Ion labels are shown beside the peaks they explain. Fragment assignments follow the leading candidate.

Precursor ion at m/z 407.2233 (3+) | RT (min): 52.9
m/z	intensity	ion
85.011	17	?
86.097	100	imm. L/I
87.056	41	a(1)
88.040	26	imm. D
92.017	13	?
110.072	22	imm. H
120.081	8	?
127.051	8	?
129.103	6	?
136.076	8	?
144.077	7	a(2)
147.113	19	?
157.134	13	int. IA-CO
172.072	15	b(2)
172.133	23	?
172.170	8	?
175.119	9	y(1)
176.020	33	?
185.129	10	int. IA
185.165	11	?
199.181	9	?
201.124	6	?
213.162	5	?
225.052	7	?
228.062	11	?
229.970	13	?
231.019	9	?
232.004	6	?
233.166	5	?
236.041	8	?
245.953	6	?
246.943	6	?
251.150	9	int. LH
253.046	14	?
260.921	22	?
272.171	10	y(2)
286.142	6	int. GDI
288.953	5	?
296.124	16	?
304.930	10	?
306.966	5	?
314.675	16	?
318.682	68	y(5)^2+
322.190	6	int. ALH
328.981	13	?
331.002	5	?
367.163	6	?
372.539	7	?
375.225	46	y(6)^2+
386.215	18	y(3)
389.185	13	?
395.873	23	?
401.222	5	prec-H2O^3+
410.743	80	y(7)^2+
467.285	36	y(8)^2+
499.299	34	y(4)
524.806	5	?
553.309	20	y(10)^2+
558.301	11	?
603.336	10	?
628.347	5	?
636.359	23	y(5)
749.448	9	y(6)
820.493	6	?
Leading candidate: NGDIALHLNPR (99%)
Mods: none; Calculated mass: 1218.6469 Da; Mass error: +0.9 ppm; Matched intensity: 58%; Bonds covered: 10 of 10; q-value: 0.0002; Protein match: Galectin (WBGene00305056, A0A8R1V3Q0); Position in protein: 185-195; Taxon: Pristionchus pacificus; Precursor neutral mass: 1218.648 Da; Order taken from the database: none

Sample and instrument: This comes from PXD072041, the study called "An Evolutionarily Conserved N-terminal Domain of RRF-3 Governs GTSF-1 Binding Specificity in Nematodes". The study covers Caenorhabditis briggsae and Pristionchus pacificus. Recorded for this sample: material: whole animals (gravid adults); genotype: wild type; treatment: IgG control (rabbit IgG); time: adult; extract: immunoprecipitation. The proteins were cleaved with trypsin. The instrument in this experiment was Q Exactive Plus; ions were fragmented by HCD.